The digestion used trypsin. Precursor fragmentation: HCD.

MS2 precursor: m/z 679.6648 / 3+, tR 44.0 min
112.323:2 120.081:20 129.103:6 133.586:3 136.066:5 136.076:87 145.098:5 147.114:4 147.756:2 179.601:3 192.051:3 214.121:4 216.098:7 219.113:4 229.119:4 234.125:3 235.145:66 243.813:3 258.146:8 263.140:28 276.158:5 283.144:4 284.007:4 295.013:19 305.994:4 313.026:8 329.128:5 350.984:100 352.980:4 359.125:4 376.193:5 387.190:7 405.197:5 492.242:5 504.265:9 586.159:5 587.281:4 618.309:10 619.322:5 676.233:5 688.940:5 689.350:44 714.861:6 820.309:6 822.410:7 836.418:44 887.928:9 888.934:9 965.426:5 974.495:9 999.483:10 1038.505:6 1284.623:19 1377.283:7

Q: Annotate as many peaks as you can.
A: 136.076 Y immonium; 235.145 a2; 836.418 y7; 689.350 y6; 263.140 b2; 120.081 F immonium; 1284.623 y11; 999.483 y8; 618.309 y5; 887.928 y15²⁺; 504.265 y4; 974.495 b9-CH4SO; 258.146 y2-H2O; 387.190 y3-H2O; 216.098 int SQ; 1038.505 b9; 129.103 y1-H2O; 276.158 y2; 405.197 y3; 147.114 y1; 219.113 int FA; 214.121 int NV; 229.119 int DL

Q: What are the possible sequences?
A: VYM[Oxidation]SQKGDLYFANVEEK
Assignment confidence: high